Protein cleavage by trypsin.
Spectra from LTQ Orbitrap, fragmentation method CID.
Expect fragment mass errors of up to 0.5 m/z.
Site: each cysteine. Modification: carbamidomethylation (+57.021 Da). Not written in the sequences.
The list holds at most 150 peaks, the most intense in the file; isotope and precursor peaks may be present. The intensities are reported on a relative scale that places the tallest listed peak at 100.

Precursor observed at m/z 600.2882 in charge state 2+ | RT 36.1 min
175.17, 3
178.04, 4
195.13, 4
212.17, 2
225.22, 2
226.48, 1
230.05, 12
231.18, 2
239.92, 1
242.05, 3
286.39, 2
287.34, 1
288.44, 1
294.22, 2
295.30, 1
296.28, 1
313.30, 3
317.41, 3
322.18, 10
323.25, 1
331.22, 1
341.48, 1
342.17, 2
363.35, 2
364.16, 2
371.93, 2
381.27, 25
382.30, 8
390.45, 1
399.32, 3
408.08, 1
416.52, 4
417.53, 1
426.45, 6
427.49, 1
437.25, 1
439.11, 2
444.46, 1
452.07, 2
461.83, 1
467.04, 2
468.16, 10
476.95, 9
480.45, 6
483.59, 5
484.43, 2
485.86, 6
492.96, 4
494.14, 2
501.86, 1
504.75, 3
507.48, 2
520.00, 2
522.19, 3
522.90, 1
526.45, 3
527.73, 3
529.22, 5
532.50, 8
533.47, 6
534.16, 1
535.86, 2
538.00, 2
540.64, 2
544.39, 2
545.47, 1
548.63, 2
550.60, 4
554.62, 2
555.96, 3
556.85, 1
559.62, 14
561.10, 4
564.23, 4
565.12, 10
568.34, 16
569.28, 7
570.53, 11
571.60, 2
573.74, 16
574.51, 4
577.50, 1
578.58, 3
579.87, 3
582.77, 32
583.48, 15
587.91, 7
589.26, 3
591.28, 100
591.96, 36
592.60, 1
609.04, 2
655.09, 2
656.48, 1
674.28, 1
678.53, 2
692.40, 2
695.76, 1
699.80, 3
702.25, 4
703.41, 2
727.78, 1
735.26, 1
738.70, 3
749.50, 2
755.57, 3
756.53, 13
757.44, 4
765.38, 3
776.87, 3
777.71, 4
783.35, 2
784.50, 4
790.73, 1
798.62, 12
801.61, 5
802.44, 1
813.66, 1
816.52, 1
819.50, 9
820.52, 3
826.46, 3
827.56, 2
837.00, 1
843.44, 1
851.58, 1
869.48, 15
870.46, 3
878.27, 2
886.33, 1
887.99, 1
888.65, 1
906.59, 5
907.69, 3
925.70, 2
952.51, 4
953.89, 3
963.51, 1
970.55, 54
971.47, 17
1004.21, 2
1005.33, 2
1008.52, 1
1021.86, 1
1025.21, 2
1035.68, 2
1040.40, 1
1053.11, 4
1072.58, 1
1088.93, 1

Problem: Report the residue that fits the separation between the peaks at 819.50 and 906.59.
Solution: The residue matching the gap of 87.09 is serine (S), residue mass 87.03.

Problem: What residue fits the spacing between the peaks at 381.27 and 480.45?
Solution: The gap comes to 99.18. The residue that fits is valine (V), residue mass 99.07.

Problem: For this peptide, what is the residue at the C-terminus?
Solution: It is lysine (K).

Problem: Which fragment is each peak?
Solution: y2 +M(ox)K (294.22); y3 +S (381.27); y4 +V (480.45); y6 +M(ox)E (756.53); y7 +L (869.48); y8 +T (970.55); b2 +TQ (230.05); b7 (819.50); b8 +S (906.59); y8-H2O (952.51); y8-H2O(2+) (476.95); b2-H2O (212.17); b3-H2O (313.30); y3 13C (382.30); y6 13C (757.44); b7 13C (820.52); y7 13C (870.46); b8 13C (907.69); y8 13C (971.47)

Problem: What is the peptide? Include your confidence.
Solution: TQTLM(ox)EVSM(ox)K 99%

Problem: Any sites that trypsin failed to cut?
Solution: Zero.

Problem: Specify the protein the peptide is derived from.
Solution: Chaperone protein DnaK (dnaK, O33528, Rhizobium leguminosarum), residues 585 to 594 (not unique: other genes encoding it, 1).